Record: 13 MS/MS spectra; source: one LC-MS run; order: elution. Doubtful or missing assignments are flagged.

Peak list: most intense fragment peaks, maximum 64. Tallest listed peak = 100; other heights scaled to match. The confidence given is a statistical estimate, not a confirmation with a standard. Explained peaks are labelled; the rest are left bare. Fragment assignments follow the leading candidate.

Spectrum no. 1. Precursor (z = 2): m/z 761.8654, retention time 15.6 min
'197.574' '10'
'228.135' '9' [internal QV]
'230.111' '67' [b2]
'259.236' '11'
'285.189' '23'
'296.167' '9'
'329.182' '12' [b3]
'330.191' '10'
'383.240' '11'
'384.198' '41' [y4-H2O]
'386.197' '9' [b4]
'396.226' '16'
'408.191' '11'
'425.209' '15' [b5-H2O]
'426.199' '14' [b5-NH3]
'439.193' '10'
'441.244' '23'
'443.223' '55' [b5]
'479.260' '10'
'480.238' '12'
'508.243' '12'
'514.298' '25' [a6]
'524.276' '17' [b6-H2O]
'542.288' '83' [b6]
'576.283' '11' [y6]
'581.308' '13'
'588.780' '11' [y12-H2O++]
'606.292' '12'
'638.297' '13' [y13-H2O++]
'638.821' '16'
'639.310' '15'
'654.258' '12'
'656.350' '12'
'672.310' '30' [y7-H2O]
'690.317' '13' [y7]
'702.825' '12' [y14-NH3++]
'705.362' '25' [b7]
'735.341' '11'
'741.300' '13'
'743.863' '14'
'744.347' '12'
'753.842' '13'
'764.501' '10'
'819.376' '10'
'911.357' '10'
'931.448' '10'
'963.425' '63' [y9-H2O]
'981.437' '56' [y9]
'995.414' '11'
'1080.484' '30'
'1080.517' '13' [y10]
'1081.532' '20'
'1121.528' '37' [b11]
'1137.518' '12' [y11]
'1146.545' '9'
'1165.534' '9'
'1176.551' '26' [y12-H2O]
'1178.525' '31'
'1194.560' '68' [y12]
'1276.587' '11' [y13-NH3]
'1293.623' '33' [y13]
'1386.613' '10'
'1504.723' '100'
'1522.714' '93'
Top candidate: TQVGGVYQNSSST(-h2o)GR
Probability: 30%
Not ruled out: TQVGGVYQNSSS(-h2o)TGR (prob. 20%); TQVGGVYQNSS(-h2o)STGR (prob. 20%); TQVGGVYQNS(-h2o)SSTGR (prob. 20%)
Positional isomers that this scan does not fully resolve.

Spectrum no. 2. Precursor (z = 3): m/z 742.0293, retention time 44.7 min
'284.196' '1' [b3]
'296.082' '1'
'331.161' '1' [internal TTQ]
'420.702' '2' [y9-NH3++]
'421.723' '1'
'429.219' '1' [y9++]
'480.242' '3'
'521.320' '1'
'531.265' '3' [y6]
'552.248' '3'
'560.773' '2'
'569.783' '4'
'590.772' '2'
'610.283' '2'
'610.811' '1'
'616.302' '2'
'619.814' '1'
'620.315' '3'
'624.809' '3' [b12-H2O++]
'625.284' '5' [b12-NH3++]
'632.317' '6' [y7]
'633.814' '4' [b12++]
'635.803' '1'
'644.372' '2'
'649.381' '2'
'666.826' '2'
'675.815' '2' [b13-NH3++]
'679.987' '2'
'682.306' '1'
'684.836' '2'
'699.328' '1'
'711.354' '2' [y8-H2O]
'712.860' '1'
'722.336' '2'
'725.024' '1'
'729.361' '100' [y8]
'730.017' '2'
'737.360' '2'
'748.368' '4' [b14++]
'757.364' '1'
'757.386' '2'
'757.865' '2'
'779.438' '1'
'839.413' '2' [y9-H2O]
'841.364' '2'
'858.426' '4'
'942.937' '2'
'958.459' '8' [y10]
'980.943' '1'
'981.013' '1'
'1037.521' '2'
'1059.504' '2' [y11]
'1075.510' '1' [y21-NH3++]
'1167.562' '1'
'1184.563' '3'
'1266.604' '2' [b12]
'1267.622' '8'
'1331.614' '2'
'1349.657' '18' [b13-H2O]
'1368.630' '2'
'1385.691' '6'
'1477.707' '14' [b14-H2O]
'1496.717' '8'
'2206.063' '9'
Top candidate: GLIVHQGT(-h2o)DDFTTQPTGNAGGR
Probability: 15%
Not ruled out: GLIVHQGTD(-h2o)DFTTQPTGNAGGR (prob. 10%); GLIVHQGTDD(-h2o)FTTQPTGNAGGR (prob. 10%); something else (prob. 65%)
Positional isomers that this scan does not fully resolve.

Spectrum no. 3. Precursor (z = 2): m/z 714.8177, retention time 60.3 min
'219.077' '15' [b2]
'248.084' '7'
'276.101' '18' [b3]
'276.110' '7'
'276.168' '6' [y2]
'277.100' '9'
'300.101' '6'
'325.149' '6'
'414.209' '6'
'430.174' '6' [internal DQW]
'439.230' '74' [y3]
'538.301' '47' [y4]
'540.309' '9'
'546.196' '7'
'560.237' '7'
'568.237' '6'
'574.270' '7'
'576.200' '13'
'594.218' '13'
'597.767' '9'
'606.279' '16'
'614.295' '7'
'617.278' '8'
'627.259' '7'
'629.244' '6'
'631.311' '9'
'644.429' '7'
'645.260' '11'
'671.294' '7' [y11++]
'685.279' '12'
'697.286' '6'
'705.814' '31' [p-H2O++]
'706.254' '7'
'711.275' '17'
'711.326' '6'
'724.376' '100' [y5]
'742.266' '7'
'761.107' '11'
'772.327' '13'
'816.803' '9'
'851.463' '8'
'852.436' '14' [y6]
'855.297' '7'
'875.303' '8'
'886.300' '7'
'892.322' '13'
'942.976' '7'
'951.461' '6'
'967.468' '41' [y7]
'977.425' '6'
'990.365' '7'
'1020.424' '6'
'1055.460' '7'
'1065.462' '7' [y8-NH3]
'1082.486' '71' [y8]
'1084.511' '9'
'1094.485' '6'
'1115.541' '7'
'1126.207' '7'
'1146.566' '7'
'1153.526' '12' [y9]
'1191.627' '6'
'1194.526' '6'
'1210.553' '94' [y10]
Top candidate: SMGADDQWVYTR
Probability: 99%
Molecular formula: C61H89N17O21S
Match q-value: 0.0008

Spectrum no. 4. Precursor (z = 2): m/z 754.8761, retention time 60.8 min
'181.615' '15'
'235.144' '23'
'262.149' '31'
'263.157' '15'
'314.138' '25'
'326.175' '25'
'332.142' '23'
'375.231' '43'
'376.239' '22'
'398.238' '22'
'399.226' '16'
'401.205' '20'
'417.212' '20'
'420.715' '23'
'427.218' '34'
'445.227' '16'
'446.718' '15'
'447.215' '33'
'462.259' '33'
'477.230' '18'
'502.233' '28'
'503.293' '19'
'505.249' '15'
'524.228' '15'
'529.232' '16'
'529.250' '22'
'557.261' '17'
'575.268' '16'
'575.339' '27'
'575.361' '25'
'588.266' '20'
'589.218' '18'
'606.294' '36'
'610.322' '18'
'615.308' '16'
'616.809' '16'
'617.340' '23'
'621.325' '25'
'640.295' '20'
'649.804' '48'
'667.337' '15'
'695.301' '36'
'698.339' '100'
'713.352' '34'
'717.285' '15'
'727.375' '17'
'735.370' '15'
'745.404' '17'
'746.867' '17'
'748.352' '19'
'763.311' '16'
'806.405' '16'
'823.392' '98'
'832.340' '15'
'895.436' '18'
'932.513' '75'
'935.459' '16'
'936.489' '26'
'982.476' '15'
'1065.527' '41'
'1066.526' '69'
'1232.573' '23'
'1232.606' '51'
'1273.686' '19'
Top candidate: not identified

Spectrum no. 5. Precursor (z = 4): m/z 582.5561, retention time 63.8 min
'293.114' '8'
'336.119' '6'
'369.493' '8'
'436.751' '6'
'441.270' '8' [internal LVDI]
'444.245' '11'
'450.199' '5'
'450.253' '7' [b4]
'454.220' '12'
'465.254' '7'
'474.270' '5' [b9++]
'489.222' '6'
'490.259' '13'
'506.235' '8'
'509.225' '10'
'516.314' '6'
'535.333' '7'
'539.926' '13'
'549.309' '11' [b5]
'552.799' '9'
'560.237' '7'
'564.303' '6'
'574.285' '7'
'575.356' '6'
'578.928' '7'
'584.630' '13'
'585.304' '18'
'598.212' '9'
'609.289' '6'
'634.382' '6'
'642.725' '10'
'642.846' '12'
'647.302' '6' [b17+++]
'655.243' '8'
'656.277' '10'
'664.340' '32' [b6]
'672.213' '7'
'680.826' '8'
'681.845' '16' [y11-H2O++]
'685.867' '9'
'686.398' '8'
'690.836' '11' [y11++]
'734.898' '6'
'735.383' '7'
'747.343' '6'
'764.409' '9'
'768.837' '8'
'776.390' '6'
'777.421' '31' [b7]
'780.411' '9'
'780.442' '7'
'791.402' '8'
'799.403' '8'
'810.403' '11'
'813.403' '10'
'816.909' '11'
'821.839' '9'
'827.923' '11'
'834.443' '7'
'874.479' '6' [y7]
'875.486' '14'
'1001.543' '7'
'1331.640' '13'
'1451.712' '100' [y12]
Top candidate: AQHLVDIVAYEDVYHN(deam)AIKK
Probability: 75%
Not ruled out: something else (prob. 25%)

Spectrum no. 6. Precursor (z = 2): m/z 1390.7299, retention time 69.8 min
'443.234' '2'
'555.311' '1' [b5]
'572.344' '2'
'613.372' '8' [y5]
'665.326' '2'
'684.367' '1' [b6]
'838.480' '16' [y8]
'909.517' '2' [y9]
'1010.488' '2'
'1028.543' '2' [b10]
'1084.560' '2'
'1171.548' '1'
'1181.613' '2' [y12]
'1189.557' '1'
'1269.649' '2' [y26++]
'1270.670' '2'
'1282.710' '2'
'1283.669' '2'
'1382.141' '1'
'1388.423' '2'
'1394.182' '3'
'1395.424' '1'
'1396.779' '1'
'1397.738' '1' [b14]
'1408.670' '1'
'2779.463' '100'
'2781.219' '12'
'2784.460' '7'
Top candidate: IEQALQ(deam)GTVSGVNVTTQSGAPGAPLDIR
Probability: 65%
Not ruled out: IEQALQGTVSGVN(deam)VTTQSGAPGAPLDIR (prob. 15%); something else (prob. 20%)
Positional isomers that this scan does not fully resolve.

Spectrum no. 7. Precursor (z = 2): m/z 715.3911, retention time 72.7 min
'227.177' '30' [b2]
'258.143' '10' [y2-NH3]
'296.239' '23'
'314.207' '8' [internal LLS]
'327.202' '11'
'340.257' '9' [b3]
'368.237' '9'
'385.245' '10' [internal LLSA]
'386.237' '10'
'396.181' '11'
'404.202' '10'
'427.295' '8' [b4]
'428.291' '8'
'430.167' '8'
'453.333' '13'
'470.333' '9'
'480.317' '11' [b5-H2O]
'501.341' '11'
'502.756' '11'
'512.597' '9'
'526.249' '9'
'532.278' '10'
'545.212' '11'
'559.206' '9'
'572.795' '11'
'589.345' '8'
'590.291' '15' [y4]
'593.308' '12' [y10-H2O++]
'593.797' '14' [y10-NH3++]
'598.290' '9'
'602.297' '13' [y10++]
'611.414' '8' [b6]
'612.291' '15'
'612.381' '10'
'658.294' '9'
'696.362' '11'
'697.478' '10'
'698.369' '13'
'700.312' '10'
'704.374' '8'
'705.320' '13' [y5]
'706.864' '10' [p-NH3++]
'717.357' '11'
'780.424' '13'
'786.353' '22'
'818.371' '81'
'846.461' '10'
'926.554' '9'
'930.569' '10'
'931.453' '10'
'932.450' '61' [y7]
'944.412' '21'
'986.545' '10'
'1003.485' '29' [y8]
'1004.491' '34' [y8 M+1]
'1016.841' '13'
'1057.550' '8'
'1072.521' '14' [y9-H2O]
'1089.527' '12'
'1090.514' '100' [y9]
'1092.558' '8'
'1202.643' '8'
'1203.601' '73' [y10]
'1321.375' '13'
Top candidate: LLLSAINN(deam)WEQK
Probability: 95%
Molecular formula: C65H104N16O20
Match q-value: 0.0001

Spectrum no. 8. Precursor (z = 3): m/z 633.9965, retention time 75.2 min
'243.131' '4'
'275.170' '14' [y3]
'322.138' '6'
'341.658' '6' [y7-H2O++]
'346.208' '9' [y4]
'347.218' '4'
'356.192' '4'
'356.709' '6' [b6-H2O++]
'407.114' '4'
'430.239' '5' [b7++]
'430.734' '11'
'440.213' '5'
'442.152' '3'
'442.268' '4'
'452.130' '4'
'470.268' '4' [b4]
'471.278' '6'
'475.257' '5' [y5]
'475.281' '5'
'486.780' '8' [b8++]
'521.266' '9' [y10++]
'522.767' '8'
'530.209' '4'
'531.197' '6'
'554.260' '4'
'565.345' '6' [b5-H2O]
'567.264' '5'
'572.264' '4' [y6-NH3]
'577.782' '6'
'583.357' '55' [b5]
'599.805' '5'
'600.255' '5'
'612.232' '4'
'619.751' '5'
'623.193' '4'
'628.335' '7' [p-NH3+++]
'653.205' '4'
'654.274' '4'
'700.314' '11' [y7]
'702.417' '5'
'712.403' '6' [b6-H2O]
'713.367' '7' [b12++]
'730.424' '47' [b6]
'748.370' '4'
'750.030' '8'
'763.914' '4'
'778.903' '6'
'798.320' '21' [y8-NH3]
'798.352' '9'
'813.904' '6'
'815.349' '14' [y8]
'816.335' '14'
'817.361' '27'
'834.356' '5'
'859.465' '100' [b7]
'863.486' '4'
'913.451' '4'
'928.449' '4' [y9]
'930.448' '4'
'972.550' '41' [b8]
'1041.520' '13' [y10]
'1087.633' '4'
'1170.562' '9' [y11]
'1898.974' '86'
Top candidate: RALELFELIDE(-h2o)NEAAGK
Probability: 45%
Not ruled out: RALELFELID(-h2o)ENEAAGK (prob. 40%); something else (prob. 15%)
Positional isomers that this scan does not fully resolve.

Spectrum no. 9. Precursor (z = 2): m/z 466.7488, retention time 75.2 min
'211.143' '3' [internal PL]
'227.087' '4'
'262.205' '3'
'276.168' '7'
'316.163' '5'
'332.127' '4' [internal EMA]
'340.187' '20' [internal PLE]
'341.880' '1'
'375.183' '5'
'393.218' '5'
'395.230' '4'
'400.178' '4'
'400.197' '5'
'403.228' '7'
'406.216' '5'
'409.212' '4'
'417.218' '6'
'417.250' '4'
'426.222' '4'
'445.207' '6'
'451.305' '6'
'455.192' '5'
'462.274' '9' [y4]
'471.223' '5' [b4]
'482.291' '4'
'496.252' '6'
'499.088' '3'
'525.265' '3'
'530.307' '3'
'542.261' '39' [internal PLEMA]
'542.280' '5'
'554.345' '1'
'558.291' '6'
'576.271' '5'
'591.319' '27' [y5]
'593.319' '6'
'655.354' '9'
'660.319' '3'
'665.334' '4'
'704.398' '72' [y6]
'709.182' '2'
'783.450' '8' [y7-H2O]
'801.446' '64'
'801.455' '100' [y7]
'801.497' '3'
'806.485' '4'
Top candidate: MPLEMAIK
Probability: 95%
Molecular formula: C41H73N9O11S2
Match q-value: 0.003

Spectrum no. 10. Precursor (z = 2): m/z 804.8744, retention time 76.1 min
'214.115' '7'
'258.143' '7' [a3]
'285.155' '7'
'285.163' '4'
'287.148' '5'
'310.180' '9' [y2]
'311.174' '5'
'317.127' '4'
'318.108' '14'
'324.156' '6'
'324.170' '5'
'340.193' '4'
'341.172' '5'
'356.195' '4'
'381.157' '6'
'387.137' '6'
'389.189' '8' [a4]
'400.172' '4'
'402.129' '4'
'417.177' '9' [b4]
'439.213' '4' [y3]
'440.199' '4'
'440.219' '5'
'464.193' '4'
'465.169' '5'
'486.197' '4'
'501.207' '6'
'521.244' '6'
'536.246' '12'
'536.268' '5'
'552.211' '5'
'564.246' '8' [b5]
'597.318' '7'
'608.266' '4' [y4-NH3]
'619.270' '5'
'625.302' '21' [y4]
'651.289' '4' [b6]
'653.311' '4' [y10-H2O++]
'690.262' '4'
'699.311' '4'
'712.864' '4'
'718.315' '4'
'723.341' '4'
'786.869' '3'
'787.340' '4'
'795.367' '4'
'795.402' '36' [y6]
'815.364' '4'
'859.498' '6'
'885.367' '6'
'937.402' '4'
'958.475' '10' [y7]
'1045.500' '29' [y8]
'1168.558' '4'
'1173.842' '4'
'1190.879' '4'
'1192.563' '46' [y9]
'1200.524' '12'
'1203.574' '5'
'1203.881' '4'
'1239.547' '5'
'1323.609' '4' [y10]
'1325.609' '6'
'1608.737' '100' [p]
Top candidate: VN(deam)AMFSYGIWEYK
Probability: 75%
Not ruled out: something else (prob. 25%)

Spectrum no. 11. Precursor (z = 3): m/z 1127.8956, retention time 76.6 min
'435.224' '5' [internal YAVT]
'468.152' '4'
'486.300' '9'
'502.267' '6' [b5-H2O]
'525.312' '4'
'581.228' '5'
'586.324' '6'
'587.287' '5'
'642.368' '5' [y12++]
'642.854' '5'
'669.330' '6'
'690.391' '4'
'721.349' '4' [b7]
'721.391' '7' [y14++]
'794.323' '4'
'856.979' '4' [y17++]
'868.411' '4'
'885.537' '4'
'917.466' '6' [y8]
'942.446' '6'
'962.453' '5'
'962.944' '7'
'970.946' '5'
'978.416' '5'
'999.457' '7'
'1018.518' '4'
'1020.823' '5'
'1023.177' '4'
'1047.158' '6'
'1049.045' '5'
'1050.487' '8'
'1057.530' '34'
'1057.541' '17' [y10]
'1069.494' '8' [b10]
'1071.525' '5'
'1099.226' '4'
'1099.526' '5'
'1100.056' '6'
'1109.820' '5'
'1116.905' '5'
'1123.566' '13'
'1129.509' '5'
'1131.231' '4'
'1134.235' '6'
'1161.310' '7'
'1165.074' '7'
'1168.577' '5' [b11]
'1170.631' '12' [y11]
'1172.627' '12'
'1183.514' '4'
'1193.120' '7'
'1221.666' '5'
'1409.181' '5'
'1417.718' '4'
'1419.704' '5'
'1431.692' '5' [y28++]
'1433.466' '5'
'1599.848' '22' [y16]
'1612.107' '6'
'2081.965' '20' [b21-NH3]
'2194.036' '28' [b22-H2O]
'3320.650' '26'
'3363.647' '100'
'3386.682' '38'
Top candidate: IGFTTNSNYAVTNGDNIGTGTILGT(-h2o)SPLANPYR
Probability: 20%
Not ruled out: IGFTTNSNYAVTNGDNIGTGTILGTS(-h2o)PLANPYR (prob. 15%); something else (prob. 65%)
Positional isomers that this scan does not fully resolve.

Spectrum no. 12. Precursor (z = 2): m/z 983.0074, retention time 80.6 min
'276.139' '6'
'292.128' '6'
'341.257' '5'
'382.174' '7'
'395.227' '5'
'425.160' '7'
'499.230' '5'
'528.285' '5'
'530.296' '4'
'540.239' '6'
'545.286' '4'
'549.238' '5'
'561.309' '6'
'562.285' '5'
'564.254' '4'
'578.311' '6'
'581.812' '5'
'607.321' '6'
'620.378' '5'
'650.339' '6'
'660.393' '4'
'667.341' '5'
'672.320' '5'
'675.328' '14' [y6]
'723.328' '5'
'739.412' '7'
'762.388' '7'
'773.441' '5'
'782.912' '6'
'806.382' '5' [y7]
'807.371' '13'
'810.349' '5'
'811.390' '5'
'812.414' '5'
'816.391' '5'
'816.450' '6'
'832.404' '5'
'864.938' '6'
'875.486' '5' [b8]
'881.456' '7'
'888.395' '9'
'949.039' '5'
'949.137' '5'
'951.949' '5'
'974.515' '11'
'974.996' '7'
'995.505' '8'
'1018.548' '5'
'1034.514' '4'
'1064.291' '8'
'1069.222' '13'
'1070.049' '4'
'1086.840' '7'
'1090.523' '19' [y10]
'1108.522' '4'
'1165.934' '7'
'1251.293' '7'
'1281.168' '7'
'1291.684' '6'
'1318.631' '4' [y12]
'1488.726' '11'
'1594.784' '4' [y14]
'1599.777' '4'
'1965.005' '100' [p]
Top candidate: VGLTLYDLGNIMN(deam)GDIQK
Probability: 70%
Not ruled out: VGLTLYDLGNIMNGDIQ(deam)K (prob. 10%); something else (prob. 20%)
Positional isomers that this scan does not fully resolve.

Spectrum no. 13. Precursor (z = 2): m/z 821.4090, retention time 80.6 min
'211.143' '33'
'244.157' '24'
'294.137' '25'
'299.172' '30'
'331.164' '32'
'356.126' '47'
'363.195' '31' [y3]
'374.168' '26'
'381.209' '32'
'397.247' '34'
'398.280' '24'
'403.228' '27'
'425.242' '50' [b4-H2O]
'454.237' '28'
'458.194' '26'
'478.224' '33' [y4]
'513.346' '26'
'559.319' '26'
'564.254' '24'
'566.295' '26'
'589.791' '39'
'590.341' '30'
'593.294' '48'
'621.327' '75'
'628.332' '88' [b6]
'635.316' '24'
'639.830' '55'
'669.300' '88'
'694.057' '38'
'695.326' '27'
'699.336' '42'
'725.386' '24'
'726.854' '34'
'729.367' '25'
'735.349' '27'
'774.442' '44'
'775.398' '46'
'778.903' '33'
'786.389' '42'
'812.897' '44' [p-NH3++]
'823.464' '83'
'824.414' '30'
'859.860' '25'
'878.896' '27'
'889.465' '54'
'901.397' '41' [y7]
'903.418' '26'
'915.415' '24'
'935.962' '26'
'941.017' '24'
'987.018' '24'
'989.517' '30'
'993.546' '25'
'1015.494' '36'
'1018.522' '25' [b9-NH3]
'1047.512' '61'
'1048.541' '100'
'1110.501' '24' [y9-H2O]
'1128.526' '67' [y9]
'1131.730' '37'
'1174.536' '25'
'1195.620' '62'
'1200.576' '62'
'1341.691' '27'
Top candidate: DITIANIFFEN(deam)STR
Probability: 60%
Not ruled out: something else (prob. 40%)

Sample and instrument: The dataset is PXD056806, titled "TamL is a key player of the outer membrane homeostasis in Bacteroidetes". Species: Flavobacterium johnsoniae. The sample: medium: CYE medium. The digest was prepared with trypsin. Instrument for these spectra: timsTOF Pro.